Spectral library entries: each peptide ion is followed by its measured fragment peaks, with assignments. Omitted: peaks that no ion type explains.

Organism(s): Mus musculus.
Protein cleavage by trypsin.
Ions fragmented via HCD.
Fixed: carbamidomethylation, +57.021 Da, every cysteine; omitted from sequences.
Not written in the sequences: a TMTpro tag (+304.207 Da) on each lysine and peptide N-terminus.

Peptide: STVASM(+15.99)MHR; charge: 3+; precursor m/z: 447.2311
• 156.592|2 = y2²⁺
• 158.092|2 = y1-NH3
• 159.076|2 = int(AS)
• 175.119|31 = y1
• 235.075|2 = int(SM(+15.99))
• 263.631|4 = y4-CH4SO²⁺
• 295.151|3 = y2-NH3
• 295.630|4 = y4²⁺
• 305.214|4 = whole tag
• 307.147|7 = y5-CH4SO²⁺
• 312.178|15 = y2
• 339.146|9 = y5²⁺
• 342.665|7 = y6-CH4SO²⁺
• 365.659|3 = y6-H2O²⁺
• 374.665|6 = y6²⁺
• 392.246|19 = b1
• 426.191|2 = y3-NH3
• 443.218|25 = y3
• 465.299|8 = a2
• 475.284|31 = b2-H2O
• 493.294|100 = b2
• 526.255|16 = y4-CH4SO
• 564.368|13 = a3
• 574.353|8 = b3-H2O
• 590.253|10 = y4
• 592.363|59 = b3
• 613.287|51 = y5-CH4SO
• 659.276|2 = y5-H2O
• 660.259|2 = y5-NH3
• 663.400|22 = b4
• 677.285|33 = y5
• 684.324|55 = y6-CH4SO
• 730.311|2 = y6-H2O
• 732.425|5 = b5-H2O
• 748.322|35 = y6
• 750.430|5 = b5
• 783.392|3 = y7-CH4SO
Conf.: very strong, 99%